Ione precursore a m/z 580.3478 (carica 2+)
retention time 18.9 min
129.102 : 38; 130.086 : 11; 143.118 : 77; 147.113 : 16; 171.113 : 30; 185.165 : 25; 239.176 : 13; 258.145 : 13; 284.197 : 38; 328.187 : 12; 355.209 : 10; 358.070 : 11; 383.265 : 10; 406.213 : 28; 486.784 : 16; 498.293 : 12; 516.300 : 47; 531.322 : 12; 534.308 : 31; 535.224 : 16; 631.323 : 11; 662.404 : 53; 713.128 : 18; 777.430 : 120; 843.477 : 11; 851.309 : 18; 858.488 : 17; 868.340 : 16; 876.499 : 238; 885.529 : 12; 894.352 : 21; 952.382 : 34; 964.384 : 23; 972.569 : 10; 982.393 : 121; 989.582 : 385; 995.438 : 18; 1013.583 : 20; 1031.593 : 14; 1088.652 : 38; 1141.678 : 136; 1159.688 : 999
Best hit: AVIVDKKMQK (prob. 0.99)
PTMs: none
Calculated mass: 1158.6795 Da
Precursor mass error: +1.4 ppm
Cleavages seen: 9 of 9
Protein: Proline-rich protein 13 (PRR13, Q9NZ81)
Location: 102-111
Taxon: Homo sapiens
Stretches of unproven order: none
Assignments: {"1159.688": "parent", "989.582": "y8", "876.499": "y7", "777.430": "y6", "143.118": "a2", "662.404": "y5", "516.300": "y4-H2O", "129.102": "y1-H2O", "1088.652": "y9", "284.197": "b3", "534.308": "y4", "171.113": "b2", "406.213": "y3", "1013.583": "b9", "858.488": "y7-H2O", "147.113": "y1", "486.784": "y8-NH3^2", "258.145": "y2-NH3", "498.293": "b5", "328.187": "int(IVD)", "885.529": "b8", "130.086": "y1-NH3", "383.265": "b4"}

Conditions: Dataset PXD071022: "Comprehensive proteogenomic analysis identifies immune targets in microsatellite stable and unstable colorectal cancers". The sample originates from Homo sapiens. Sample conditions: material: primary tumor tissue (colon); clinical group: colorectal adenocarcinoma; extract: HLA class I peptides (W6/32 immunoprecipitation). Proteolytic digestion was not part of the sample preparation. Acquisition instrument: Orbitrap Ascend.